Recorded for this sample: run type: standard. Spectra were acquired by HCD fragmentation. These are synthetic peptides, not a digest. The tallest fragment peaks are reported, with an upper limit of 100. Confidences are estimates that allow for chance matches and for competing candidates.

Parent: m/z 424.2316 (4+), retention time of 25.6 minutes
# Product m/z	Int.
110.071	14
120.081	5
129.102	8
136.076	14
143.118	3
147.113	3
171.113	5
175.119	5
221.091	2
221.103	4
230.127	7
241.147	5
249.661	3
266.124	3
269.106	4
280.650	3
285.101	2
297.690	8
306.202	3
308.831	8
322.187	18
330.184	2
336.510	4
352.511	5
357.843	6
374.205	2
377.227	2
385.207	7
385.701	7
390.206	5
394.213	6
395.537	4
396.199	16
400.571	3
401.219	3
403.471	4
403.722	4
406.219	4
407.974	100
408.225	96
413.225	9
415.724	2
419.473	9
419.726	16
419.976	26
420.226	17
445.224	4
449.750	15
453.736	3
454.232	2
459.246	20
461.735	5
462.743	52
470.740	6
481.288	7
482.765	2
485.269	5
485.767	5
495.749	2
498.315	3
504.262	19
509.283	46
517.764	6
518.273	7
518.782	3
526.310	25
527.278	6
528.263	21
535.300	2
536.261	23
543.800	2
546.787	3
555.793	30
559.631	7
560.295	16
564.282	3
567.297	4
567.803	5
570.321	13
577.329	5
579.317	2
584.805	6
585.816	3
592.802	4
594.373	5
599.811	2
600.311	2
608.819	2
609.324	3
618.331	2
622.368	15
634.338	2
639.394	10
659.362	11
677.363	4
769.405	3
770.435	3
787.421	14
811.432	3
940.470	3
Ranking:
#1 QRAGLIMHQVTHFR: 99%
Monoisotopic mass: 1692.8995 Da
Explained intensity: 47%
Interpreted peaks: 110.07 (H immonium), 120.08 (F immonium), 143.12 (internal-GL-CO), 171.11 (internal-GL), 175.12 (y1), 230.13 (y3++), 266.12 (internal-HQ), 269.11 (internal-MH), 280.65 (y4++), 308.83 (y7+++), 322.19 (y2), 330.18 (y5++), 352.51 (y8+++), 385.21 (y6-H2O++), 385.70 (y6-NH3++), 390.21 (y9+++), 394.21 (y6++), 396.20 (b4-NH3), 413.23 (b4), 419.73 (parent-H2O++++), 419.98 (parent-NH3++++), 420.23 (parent-NH3++++ 13C), 453.74 (y7-H2O++), 454.23 (y7-NH3++), 459.25 (y3), 462.74 (y7++), 498.32 (a5), 509.28 (b5-NH3), 518.27 (b9++), 526.31 (b5), 528.26 (y8++), 560.30 (y4), 584.81 (y9++), 618.33 (b11++), 622.37 (b6-NH3), 639.39 (b6), 659.36 (y5), 769.41 (y6-H2O), 770.44 (b7), 787.42 (y6)